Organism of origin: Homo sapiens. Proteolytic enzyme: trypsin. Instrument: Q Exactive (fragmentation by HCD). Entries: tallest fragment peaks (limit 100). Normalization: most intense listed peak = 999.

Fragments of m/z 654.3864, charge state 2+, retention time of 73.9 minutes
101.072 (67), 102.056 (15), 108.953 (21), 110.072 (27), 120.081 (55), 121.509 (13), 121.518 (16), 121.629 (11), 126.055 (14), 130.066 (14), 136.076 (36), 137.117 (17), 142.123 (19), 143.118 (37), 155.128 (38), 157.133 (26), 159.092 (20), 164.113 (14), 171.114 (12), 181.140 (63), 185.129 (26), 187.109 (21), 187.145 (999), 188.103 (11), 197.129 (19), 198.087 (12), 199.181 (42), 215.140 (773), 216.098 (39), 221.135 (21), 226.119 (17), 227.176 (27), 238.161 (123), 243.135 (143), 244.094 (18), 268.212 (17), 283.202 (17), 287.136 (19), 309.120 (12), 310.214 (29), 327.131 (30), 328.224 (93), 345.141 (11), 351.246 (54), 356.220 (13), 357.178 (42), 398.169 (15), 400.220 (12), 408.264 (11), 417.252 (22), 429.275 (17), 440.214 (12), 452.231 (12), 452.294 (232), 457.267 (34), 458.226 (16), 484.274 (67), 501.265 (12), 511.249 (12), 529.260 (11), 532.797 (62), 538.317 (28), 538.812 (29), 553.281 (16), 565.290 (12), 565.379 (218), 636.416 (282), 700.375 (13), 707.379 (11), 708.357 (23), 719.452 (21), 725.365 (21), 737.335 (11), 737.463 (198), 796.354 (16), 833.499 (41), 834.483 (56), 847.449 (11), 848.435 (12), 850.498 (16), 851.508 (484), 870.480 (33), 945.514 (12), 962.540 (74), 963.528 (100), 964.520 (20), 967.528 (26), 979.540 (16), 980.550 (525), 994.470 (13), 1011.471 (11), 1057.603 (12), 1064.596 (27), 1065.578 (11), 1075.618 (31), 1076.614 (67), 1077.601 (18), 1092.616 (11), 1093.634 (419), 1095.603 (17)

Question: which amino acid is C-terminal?
Arginine, i.e. R.

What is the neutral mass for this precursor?
1306.758 Da, which is the difference m/z − 1.00728 multiplied by 2.

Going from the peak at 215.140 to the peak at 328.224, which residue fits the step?
Peak-to-peak difference 113.084; matches leucine or isoleucine (L/I), residue mass 113.084.

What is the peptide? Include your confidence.
TLLENTAITIGR[Label:13C(6)]
Assignment confidence: 99%

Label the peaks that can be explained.
181.140 [y1], 238.161 [y2], 351.246 [y3], 452.294 [y4], 565.379 [y5], 636.416 [y6], 737.463 [y7], 851.508 [y8], 980.550 [y9], 1093.634 [y10], 215.140 [b2], 328.224 [b3], 457.267 [b4], 164.113 [y1-NH3], 221.135 [y2-NH3], 719.452 [y7-H2O], 833.499 [y8-H2O], 834.483 [y8-NH3], 417.252 [y8-H2O(2+)], 962.540 [y9-H2O], 963.528 [y9-NH3], 1075.618 [y10-H2O], 1076.614 [y10-NH3], 538.317 [y10-H2O(2+)], 538.812 [y10-NH3(2+)], 197.129 [b2-H2O], 310.214 [b3-H2O], 187.145 [a2], 429.275 [a4], 143.118 [internal IG-CO], 157.133 [internal AI-CO], 171.114 [internal IG], 185.129 [internal AI], 188.103 [internal NT-CO], 198.087 [internal NT-H2O], 199.181 [internal LL-CO], 216.098 [internal NT], 227.176 [internal LL], 243.135 [internal LE], 244.094 [internal EN], 287.136 [internal NTA], 327.131 [internal ENT-H2O], 345.141 [internal ENT], 356.220 [internal LLE], 357.178 [internal LEN], 400.220 [internal NTAI], 458.226 [internal LENT], 102.056 [imm E]

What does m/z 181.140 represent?
The annotation at m/z 181.140 is y1, which stands for the last residue (R), charge 1+.

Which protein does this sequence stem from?
Transportin-1 (TNPO1, Q92973), residues 774 to 785.